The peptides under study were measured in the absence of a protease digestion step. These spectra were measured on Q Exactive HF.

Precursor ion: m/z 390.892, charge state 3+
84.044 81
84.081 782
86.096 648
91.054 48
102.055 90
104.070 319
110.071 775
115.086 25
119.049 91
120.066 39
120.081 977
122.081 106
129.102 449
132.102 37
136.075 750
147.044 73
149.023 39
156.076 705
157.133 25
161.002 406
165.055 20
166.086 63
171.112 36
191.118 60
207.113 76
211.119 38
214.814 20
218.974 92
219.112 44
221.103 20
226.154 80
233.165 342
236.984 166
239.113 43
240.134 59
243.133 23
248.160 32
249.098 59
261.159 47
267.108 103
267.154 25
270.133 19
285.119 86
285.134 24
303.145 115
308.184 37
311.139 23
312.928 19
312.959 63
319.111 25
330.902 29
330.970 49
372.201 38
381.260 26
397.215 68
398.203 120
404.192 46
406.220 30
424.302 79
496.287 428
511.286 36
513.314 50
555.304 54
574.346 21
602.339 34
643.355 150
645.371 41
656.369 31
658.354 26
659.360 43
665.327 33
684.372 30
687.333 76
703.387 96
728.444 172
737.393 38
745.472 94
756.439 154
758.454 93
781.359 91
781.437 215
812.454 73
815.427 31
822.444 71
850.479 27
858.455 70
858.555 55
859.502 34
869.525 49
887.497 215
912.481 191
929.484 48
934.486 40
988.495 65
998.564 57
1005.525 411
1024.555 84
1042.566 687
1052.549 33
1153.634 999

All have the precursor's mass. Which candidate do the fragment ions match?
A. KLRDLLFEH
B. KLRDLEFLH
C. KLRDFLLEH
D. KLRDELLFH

Answer: C

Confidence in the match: secure, 99%
Annotated peaks: 84.044 (Imm-E-H2O), 84.081 (Imm-K-NH3), 86.096 (Imm-L/I), 102.055 (Imm-E), 110.071 (Imm-H), 120.081 (Imm-F), 156.076 (y1), 267.108 (y2-H2O), 285.119 (y2), 381.260 (b3-NH3), 398.203 (y3), 496.287 (b4-NH3), 511.286 (y4), 513.314 (b4), 643.355 (b5-NH3), 658.354 (y5), 756.439 (b6-NH3), 869.525 (b7-NH3), 929.484 (y7), 998.564 (b8-NH3), 1024.555 (y8-H2O), 1042.566 (y8)